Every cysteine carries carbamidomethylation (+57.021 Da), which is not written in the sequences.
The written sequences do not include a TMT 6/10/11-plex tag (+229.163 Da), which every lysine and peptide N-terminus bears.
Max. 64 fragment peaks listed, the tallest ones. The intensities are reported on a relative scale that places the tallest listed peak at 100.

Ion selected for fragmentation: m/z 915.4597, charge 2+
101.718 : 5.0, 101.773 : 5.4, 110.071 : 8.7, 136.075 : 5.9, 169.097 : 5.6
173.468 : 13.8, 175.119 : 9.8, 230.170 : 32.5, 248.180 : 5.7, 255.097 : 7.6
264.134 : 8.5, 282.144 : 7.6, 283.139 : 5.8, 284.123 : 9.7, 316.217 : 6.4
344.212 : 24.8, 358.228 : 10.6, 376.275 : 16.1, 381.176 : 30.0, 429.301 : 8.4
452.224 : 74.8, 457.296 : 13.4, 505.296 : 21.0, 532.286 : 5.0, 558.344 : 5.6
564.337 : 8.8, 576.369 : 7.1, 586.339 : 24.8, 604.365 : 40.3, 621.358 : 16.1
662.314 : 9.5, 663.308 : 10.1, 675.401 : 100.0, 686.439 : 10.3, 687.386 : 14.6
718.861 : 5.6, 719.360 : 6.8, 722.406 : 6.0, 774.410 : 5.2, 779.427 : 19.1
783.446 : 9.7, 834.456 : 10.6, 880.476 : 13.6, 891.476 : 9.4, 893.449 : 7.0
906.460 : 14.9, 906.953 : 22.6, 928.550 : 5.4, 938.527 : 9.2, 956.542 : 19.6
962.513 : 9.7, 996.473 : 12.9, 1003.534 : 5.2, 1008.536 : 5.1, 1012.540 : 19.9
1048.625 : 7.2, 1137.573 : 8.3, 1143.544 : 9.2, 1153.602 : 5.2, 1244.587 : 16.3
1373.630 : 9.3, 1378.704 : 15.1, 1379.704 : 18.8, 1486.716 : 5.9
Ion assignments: y1 +R = 175.12, y4 +GGY = 452.22, y10 = 996.47, y11 +F = 1143.54, y12 +T = 1244.59, y13 +E = 1373.63, y14 +L = 1486.72, b1 +N = 344.21, b2 +L = 457.30, b3 +E = 586.34, b4 +T = 687.39, b5 +F = 834.46, b6 +G = 891.48, b7 +A = 962.51, b11 = 1378.70, y6-NH3 = 663.31, a1 = 316.22, a2 = 429.30, a3 = 558.34, precursor-H2O 2+ = 906.46, precursor-NH3 2+ = 906.95, immonium Y = 136.08, tag ion = 230.17, b11 isotope = 1379.70
Call: NLETFGATSIDGGYR
Confidence: high, 99%
PTMs: only the fixed ones
Calculated mass: 1828.9158 Da
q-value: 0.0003
Source protein: Uncharacterized protein (CTHT_0001800, G0RZ59)
Residues: 529-543
Organism: Chaetomium thermophilum
Neutral mass: 1828.905 Da
Stretches of unproven order: T8-D11, G12-Y14

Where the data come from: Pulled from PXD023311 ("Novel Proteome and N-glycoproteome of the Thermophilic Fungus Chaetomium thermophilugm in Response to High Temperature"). The sample derives from Thermochaetoides thermophila. Digestion protease: trypsin. These are HCD spectra acquired on Q Exactive Plus.